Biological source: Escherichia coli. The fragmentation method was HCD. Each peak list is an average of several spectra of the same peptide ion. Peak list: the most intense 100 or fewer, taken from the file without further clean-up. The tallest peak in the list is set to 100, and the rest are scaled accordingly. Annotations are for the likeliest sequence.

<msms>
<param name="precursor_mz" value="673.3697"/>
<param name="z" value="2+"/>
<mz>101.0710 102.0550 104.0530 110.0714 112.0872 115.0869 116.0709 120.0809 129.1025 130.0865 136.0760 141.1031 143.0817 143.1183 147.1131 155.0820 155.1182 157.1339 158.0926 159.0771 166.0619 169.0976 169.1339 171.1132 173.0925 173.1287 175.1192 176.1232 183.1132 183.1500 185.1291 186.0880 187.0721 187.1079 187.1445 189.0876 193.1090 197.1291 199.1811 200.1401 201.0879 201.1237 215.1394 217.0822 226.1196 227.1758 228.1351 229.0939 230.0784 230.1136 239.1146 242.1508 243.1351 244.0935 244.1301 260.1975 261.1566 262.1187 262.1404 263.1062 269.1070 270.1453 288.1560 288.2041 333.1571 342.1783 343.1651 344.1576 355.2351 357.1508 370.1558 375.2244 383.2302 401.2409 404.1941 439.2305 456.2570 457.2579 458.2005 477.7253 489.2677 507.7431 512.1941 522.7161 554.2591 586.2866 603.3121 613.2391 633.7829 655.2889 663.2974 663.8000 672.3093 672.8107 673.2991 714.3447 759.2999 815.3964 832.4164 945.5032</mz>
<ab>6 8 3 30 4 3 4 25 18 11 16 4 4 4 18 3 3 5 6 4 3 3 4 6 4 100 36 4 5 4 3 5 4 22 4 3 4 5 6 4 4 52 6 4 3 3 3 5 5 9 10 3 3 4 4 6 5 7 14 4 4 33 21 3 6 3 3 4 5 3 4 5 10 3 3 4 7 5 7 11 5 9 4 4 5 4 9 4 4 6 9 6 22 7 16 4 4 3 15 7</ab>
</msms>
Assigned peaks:
y1 +K 147.1131
y2 +N(+0.98) 262.1404
y3 +I 375.2244
y4 +N 489.2677
y5 +N 603.3121
y7 +TQ 832.4164
y8 +I 945.5032
b2 +SL 201.1237
b3 +S 288.1560
b4 +L 401.2409
y1-H2O 129.1025
y1-NH3 130.0865
y2-H2O 244.1301
y5-NH3 586.2866
y6-NH3 714.3447
y7-NH3 815.3964
b2-H2O 183.1132
b3-H2O 270.1453
b4-H2O 383.2302
a2 173.1287
internal NNI 342.1783
internal NIN(+0.98) 343.1651
internal TQN 344.1576
internal QNN 357.1508
internal TQNN 458.2005
imm. Q 101.0710
ID: SLSLITQNNIN(+0.98)K, high
Modified residues: deamidation on N11 | Bonds covered: 9 of 11 | Organism: Escherichia coli